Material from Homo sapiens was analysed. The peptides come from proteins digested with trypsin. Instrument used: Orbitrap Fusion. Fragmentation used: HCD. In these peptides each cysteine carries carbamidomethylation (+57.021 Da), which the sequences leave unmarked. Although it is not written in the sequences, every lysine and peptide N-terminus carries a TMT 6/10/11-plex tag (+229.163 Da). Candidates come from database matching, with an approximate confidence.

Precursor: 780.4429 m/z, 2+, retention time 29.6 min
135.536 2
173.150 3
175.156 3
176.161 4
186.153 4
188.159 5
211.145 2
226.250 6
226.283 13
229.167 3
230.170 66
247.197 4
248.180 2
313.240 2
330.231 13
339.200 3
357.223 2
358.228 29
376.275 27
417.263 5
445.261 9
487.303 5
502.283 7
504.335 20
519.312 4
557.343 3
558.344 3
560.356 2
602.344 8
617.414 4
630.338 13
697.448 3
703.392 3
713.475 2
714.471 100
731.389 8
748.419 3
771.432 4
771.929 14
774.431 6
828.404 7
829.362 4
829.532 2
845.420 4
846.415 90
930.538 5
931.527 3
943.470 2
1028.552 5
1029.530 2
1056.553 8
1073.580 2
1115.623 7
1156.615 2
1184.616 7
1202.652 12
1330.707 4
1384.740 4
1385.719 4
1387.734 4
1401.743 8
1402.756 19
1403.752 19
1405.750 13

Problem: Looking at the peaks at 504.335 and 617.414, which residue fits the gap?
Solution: The interval measures 113.079 and matches leucine or isoleucine (L/I), residue mass 113.084.

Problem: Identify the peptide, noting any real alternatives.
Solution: QSGQTDPLQK 99%

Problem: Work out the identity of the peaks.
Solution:
| m/z | ion |
|---|---|
| 211.145 | internal-PL |
| 230.170 | cleaved tag |
| 330.231 | a1 |
| 339.200 | internal-PLQ |
| 358.228 | b1 |
| 376.275 | y1 |
| 417.263 | a2 |
| 445.261 | b2 |
| 487.303 | y2-NH3 |
| 502.283 | b3 |
| 504.335 | y2 |
| 602.344 | a4 |
| 617.414 | y3 |
| 630.338 | b4 |
| 697.448 | y4-NH3 |
| 703.392 | a5 |
| 714.471 | y4 |
| 731.389 | b5 |
| 771.432 | p-H2O++ |
| 771.929 | p-NH3++ |
| 828.404 | b6-H2O |
| 846.415 | b6 |
| 930.538 | y6 |
| 943.470 | b7 |
| 1028.552 | a8 |
| 1056.553 | b8 |
| 1115.623 | y8 |
| 1156.615 | a9 |
| 1184.616 | b9 |
| 1202.652 | y9 |

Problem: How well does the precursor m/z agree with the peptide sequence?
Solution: -0.5 ppm, based on a calculated m/z of 780.4433.